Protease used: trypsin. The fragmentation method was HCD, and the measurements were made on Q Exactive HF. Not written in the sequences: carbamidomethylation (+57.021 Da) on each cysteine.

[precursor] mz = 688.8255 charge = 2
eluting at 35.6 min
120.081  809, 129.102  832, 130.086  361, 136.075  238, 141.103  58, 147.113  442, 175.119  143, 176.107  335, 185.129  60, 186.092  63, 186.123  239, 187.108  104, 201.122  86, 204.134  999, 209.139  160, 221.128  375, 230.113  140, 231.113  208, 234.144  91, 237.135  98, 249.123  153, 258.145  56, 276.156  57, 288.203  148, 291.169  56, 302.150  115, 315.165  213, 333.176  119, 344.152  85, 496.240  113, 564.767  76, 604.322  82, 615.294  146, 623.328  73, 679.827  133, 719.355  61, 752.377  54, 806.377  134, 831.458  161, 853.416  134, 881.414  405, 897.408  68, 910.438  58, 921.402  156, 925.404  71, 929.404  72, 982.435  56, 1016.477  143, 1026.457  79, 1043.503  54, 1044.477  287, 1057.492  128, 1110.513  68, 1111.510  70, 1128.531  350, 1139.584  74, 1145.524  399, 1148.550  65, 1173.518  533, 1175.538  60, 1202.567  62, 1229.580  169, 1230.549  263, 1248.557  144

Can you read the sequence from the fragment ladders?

Converting the precursor at m/z 688.8255 (2+) to neutral mass gives 1375.636 Da.

The y series is read from the C-terminus and starts from water plus a proton (19.018):
y1 147.113: +128.095 = K
y2 204.134: +57.021 = G
y3 333.176: +129.042 = E
y4 496.240: +163.064 = Y
y(n) 1057.492: +561.252 = residues left unassigned
y(n) 1128.531: +71.039 = A
y(n) 1229.580: +101.049 = T
End of the y ladder to MH+: 147.06 = F

Reading from the N-terminal end, the b series starts at a proton (1.007):
b2 249.123: +248.116 = a gap that may be F + T (this step gives no order)
b(n) 623.328: +374.205 = residues left unassigned
b(n) 752.377: +129.049 = E
b(n) 881.414: +129.037 = E
b(n) 1044.477: +163.063 = Y
b(n) 1173.518: +129.041 = E
b(n) 1230.549: +57.031 = G
Whole peptide (MH+, less water) minus the last b ion: 128.08 = K

Joining the ladders at b 623.328 and y 1057.492: 303.17 = a gap that may be F + R (this step gives no order)

Result: FTA[gap 303.17]EEYEGK, incomplete where a mass is shown.

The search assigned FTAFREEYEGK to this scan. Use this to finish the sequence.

303.17 Da is FR, whose residues add up to 303.170.
Its calculated mass is 1375.641 Da, and the precursor gives 1375.636.

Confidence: high, 99%
Labelled peaks:
204.134: y2
129.102: y1-H2O
120.081: imm. F
1173.518: b9
147.113: y1
881.414: b7
1145.524: a9
221.128: a2
130.086: y1-NH3
1128.531: y9
1044.477: b8
1230.549: b10
186.123: y2-H2O
136.075: imm. Y
315.165: y3-H2O
231.113: b2-H2O
1229.580: y10
249.123: b2
615.294: y10++
1016.477: a8
853.416: a7
679.827: precursor-H2O++
1057.492: y8
333.176: y3
302.150: b3-H2O
496.240: y4
187.108: y2-NH3
1026.457: b8-H2O
564.767: y9++
623.328: b5
1111.510: y9-NH3
1110.513: y9-H2O
752.377: b6